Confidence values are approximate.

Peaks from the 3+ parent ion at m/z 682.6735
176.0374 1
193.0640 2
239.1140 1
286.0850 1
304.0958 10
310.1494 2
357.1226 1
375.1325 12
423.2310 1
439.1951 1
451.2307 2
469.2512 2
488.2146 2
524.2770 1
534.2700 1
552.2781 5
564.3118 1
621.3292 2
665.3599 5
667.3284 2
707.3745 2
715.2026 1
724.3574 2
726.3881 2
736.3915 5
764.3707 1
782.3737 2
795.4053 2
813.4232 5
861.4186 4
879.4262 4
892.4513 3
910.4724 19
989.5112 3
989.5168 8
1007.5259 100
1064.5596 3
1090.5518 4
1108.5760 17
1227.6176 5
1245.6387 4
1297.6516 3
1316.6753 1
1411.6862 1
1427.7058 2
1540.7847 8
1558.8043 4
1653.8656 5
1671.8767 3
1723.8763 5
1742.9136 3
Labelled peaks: [(469.2512, "y5"), (726.3881, "y8"), (813.4232, "y9"), (910.4724, "y10"), (1007.5259, "y11"), (1108.5760, "y12"), (1245.6387, "y13"), (1316.6753, "y14"), (1558.8043, "y16"), (1671.8767, "y17"), (1742.9136, "y18"), (176.0374, "b1"), (304.0958, "b2"), (375.1325, "b3"), (488.2146, "b4"), (795.4053, "y9-18"), (989.5168, "y11-18"), (1090.5518, "y12-18"), (1227.6176, "y13-18"), (1427.7058, "y15-18"), (1540.7847, "y16-18"), (1653.8656, "y17-18"), (286.0850, "b2-18"), (357.1226, "b3-18"), (239.1140, "int. HT"), (310.1494, "int. AHT"), (439.1951, "int. EAHT"), (451.2307, "int. LEAH")]
Sequences that fit:
- (+27.99)-M(+15.99)QAILEAHTPPSGSLGAGHK: fairly high, 90%
Mods: formylation on the N-terminus and oxidation on M1
Calculated monoisotopic mass: 2045.0000 Da
Share of listed intensity explained: 80%
Backbone bonds with an ion: 12 of 19
From protein: Photosystem I P700 chlorophyll a apoprotein A2 (psaB, P09144)
Protein positions: 302-321
Species: Chlamydomonas reinhardtii
Order not shown by the fragments: L5-E6, G13-L15, G16-K20

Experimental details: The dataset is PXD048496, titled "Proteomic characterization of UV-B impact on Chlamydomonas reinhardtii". The sample was taken from Chlamydomonas reinhardtii. The sample: material: cells, membrane-enriched pellet; treatment: control (UV-B blocked); time: 16 h; medium: High Salt Medium. Proteolysis: trypsin. Data were collected on Q Exactive HF.